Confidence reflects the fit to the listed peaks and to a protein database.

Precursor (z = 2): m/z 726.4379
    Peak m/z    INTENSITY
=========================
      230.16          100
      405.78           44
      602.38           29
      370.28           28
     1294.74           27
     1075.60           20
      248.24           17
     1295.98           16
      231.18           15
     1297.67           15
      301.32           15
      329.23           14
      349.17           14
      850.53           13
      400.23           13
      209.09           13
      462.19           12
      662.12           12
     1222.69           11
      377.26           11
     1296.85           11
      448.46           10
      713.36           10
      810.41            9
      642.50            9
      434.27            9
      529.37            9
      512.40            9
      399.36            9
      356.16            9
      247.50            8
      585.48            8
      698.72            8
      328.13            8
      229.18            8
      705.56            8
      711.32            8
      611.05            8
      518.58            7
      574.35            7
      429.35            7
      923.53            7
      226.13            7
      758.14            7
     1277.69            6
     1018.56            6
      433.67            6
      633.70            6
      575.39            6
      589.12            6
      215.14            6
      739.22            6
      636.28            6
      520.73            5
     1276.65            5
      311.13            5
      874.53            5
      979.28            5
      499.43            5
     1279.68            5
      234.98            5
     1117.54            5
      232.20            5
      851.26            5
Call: (tmt)-FGPAHALIIAGR
Reliability: very high
Also possible: nothing close
Calculated mass: 1450.8612 Da
Error: +0.1 ppm
Explained intensity: 30%
Cleavages seen: 7 of 11
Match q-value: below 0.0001
Stretches of unproven order: P3-A4, I8-G11
Annotation: 529.37 y5, 642.50 y6, 713.36 y7, 850.53 y8, 1075.60 y11, 377.26 b1, 434.27 b2, 602.38 b4, 810.41 b6, 405.78 b6(2+), 923.53 b7, 1277.69 b11, 215.14 y2-NH3, 512.40 y5-NH3, 349.17 a1, 574.35 a4, 711.32 a5

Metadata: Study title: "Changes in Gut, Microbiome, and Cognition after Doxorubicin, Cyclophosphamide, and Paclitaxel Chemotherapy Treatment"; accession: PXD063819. The sample analysed here came from Mus musculus. Protease for the digest: trypsin. Analysis was carried out on Orbitrap Eclipse. Low-resolution MS/MS; allow 0.5 m/z on fragment masses.